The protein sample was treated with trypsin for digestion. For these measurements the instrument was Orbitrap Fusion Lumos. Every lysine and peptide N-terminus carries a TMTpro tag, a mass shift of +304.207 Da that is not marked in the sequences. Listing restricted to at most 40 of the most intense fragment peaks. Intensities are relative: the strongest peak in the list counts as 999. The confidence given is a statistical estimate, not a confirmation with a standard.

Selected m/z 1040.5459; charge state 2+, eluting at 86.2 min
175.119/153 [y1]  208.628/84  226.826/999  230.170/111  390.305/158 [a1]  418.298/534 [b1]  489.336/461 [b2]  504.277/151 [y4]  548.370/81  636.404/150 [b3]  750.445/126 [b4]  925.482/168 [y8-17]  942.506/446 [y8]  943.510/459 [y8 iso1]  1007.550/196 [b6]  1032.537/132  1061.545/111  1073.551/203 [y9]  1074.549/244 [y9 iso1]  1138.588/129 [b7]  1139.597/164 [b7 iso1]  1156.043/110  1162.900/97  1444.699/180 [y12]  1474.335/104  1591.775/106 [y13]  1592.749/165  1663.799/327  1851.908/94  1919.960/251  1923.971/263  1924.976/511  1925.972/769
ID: LAFNQEMPPLMSIER - 99%
Mods: only the fixed ones; Precursor error: -2.2 ppm; Explained intensity: 49%; Bonds covered: 8 of 14; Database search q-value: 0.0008; Precursor neutral mass: 2079.077 Da